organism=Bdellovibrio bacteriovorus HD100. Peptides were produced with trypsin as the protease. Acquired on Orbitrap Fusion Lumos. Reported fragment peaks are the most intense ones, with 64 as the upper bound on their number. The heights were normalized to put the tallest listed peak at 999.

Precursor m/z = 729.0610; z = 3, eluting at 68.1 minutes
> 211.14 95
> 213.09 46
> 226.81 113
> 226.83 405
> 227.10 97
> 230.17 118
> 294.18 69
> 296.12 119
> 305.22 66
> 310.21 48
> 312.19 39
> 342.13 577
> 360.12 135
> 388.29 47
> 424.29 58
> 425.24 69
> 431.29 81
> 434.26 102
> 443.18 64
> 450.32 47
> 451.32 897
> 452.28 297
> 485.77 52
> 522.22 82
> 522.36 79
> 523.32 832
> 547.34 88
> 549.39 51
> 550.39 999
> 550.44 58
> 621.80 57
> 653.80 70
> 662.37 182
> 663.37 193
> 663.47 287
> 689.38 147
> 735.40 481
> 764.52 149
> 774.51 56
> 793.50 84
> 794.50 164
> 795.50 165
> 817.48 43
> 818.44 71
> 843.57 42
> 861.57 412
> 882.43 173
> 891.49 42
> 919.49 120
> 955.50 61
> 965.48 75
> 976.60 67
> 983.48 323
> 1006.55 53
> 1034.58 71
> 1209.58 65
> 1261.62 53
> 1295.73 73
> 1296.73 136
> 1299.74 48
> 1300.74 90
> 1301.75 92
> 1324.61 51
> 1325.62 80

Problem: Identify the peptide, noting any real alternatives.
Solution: [TMTpro]-FAPDM[Oxidation]TPEDPTIVK[TMTpro] (99%)

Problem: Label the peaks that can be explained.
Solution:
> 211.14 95 ?
> 213.09 46 int. PD
> 226.81 113 ?
> 226.83 405 ?
> 227.10 97 int. PE
> 230.17 118 ?
> 294.18 69 int. PTI-H2O
> 296.12 119 ?
> 305.22 66 intact tag
> 310.21 48 ?
> 312.19 39 int. PTI
> 342.13 577 int. PED
> 360.12 135 int. PDM[Oxidation]
> 388.29 47 ?
> 424.29 58 a1
> 425.24 69 ?
> 431.29 81 y5²⁺
> 434.26 102 ?
> 443.18 64 int. TPED
> 450.32 47 ?
> 451.32 897 y1
> 452.28 297 b1
> 485.77 52 ?
> 522.22 82 ?
> 522.36 79 ?
> 523.32 832 b2
> 547.34 88 ?
> 549.39 51 ?
> 550.39 999 y2
> 550.44 58 ?
> 621.80 57 ?
> 653.80 70 ?
> 662.37 182 ?
> 663.37 193 ?
> 663.47 287 y3
> 689.38 147 ?
> 735.40 481 b4
> 764.52 149 y4
> 774.51 56 ?
> 793.50 84 ?
> 794.50 164 ?
> 795.50 165 ?
> 817.48 43 ?
> 818.44 71 b5-CH4SO
> 843.57 42 y5-H2O
> 861.57 412 y5
> 882.43 173 b5
> 891.49 42 ?
> 919.49 120 b6-CH4SO
> 955.50 61 ?
> 965.48 75 b6-H2O
> 976.60 67 y6
> 983.48 323 b6
> 1006.55 53 ?
> 1034.58 71 ?
> 1209.58 65 b8
> 1261.62 53 ?
> 1295.73 73 ?
> 1296.73 136 ?
> 1299.74 48 ?
> 1300.74 90 ?
> 1301.75 92 ?
> 1324.61 51 b9
> 1325.62 80 b9 M+1

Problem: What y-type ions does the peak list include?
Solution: y1, y2, y3, y4, y5 and y6.

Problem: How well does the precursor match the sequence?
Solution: Theoretical m/z 729.0617; mass error -1.0 ppm.